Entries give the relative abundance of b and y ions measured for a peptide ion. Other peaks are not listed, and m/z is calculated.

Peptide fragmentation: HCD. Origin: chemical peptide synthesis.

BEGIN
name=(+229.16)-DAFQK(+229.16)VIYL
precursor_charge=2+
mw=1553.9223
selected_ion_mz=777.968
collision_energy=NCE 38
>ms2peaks
295.165 6 (y2)
345.197 32 (b1)
416.234 16 (b2)
524.813 73 (b5++)
563.303 12 (b3)
574.347 100 (b6++)
630.889 58 (b7++)
691.361 10 (b4)
712.421 16 (b8++)
864.576 3 (y5)
1048.619 2 (b5)
1139.703 2 (y7)
1147.688 1 (b6)
1210.740 3 (y8)
END

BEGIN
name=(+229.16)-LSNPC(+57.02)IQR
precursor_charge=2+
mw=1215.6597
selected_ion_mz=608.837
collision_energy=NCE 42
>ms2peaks
175.119 89 (y1)
303.178 11 (y2)
337.176 1 (y5++)
343.254 35 (b1)
416.262 9 (y3)
430.286 28 (b2)
544.329 100 (b3)
576.292 3 (y4)
641.382 4 (b4)
673.345 24 (y5)
787.388 6 (y6)
801.413 22 (b5)
874.420 21 (y7)
914.497 4 (b6)
END

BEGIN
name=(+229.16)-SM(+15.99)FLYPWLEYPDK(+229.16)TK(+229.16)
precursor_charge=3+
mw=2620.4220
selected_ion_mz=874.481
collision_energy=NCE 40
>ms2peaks
317.202 28 (b1)
376.276 39 (y1)
417.794 58 (y3++)
464.238 22 (b2)
475.308 4 (y4++)
477.323 25 (y2)
523.834 47 (y5++)
605.366 33 (y6++)
611.306 46 (b3)
669.887 8 (y7++)
724.390 62 (b4)
726.429 13 (y8++)
819.469 4 (y9++)
834.581 50 (y3)
867.995 24 (y10++)
887.453 74 (b5)
949.608 12 (y4)
1046.661 100 (y5)
1079.603 4 (y13++)
1170.586 8 (b7)
1209.724 26 (y6)
1338.767 21 (y7)
1412.712 3 (b9)
1451.851 12 (y8)
1637.930 3 (y9)
1734.983 8 (y10)
END

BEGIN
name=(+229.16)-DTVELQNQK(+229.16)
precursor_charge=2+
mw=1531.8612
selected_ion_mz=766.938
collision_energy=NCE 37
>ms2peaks
345.197 88 (b1)
376.276 67 (y1)
446.245 65 (b2)
504.334 35 (y2)
544.319 3 (y7++)
545.313 48 (b3)
618.377 53 (y3)
674.356 100 (b4)
746.436 38 (y4)
787.440 44 (b5)
859.520 31 (y5)
915.498 30 (b6)
988.562 25 (y6)
1029.541 15 (b7)
1087.631 8 (y7)
1157.600 9 (b8)
1188.679 15 (y8)
END

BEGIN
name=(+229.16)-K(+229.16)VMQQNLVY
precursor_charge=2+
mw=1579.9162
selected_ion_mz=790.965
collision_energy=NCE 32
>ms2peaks
182.081 1 (y1)
281.150 2 (y2)
473.301 8 (b4++)
537.331 23 (b5++)
587.428 5 (b1)
594.352 100 (b6++)
650.894 39 (b7++)
686.497 3 (b2)
700.428 10 (b8++)
817.537 4 (b3)
945.596 5 (b4)
1073.654 3 (b5)
1187.697 5 (b6)
END

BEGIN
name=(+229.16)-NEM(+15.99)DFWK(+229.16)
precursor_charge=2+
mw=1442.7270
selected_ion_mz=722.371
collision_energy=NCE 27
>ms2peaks
344.213 35 (b1)
376.276 59 (y1)
473.256 43 (b2)
562.355 25 (y2)
620.291 7 (b3)
709.423 100 (y3)
735.318 61 (b4)
824.450 10 (y4)
882.386 9 (b5)
971.486 8 (y5)
1068.466 6 (b6)
1100.528 4 (y6)
END

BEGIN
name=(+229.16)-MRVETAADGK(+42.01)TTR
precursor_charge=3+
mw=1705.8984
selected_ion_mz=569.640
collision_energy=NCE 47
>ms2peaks
175.119 76 (y1)
259.160 28 (b2++)
276.167 13 (y2)
308.694 4 (b3++)
360.188 11 (y6++)
361.211 19 (b1)
373.215 26 (b4++)
377.214 21 (y3)
423.739 13 (b5++)
459.257 14 (b6++)
494.776 11 (b7++)
517.312 4 (b2)
547.320 8 (y4)
552.289 49 (b8++)
580.800 9 (b9++)
604.341 100 (y5)
665.853 5 (b10++)
719.368 24 (y6)
745.423 6 (b4)
790.405 18 (y7)
861.442 12 (y8)
917.508 3 (b6)
962.490 10 (y9)
988.545 4 (b7)
1091.533 4 (y10)
1103.572 7 (b8)
1160.593 4 (b9)
1190.601 4 (y11)
END

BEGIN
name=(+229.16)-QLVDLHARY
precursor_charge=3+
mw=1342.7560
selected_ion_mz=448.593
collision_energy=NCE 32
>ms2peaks
273.643 48 (y4++)
330.185 18 (y5++)
338.182 3 (y2)
358.229 49 (b1)
387.698 2 (y6++)
409.219 45 (y3)
468.279 2 (b6++)
471.313 60 (b2)
546.278 52 (y4)
570.381 13 (b3)
659.362 17 (y5)
685.408 100 (b4)
774.389 32 (y6)
798.492 14 (b5)
873.458 5 (y7)
986.542 3 (y8)
END

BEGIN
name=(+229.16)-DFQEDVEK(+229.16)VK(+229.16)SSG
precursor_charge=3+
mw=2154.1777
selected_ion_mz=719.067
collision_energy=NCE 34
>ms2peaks
345.197 37 (b1)
492.266 8 (b2)
532.347 30 (y6++)
596.869 7 (y7++)
607.361 18 (y4)
620.324 10 (b3)
646.403 100 (y8++)
703.916 21 (y9++)
706.430 10 (y5)
725.385 20 (b8++)
749.367 12 (b4)
768.438 10 (y10++)
774.919 14 (b9++)
832.467 6 (y11++)
864.394 48 (b5)
906.001 23 (y12++)
1063.688 3 (y6)
1092.505 8 (b7)
END

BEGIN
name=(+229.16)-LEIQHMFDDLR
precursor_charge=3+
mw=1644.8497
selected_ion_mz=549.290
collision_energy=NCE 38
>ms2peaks
175.119 16 (y1)
288.203 100 (y2)
343.254 9 (b1)
403.230 18 (y3)
425.753 21 (b5++)
467.216 4 (y7++)
472.297 49 (b2)
491.273 3 (b6++)
518.257 4 (y4)
585.381 31 (b3)
622.321 2 (b8++)
665.325 22 (y5)
679.834 4 (b9++)
713.440 48 (b4)
796.366 20 (y6)
850.498 2 (b5)
933.425 7 (y7)
END